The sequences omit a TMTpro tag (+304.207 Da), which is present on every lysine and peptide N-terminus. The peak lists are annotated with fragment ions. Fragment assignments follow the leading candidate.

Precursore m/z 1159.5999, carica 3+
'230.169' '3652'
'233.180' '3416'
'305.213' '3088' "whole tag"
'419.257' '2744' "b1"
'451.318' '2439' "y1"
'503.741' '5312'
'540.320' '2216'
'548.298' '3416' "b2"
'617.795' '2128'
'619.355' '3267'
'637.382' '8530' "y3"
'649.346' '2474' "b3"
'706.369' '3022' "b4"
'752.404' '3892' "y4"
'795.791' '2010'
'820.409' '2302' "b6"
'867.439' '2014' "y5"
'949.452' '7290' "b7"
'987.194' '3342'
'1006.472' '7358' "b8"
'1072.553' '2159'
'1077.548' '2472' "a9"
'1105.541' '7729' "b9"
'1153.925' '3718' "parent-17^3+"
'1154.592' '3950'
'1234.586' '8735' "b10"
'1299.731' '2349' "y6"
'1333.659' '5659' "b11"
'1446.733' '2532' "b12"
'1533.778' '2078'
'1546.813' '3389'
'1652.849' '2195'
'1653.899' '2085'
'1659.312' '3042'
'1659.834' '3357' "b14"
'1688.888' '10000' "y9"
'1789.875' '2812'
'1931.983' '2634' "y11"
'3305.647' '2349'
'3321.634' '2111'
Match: NETGGGEGVEVLVNEPYEKDDGEK, probability 0.99
Elemental formula: C131[13C]21H241N31[15N]6O54
Explained intensity: 65%
Cleavages seen: 19 of 23
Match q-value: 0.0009
Source protein: Phosphatidylinositol transfer protein alpha isoform (Pitpna, P53810)
Location: 32-55
Measured neutral mass: 3475.778 Da
Order taken from the database: P16-E18, G22-E23

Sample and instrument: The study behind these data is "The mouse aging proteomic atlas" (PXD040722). The sample was sourced from Mus musculus. Experimental condition: strain: C57BL/6J; genotype: wild type; mixed in run: ages 6, 15, 24 and 30 months. Proteolysis: trypsin. Data acquired on Orbitrap Fusion Lumos.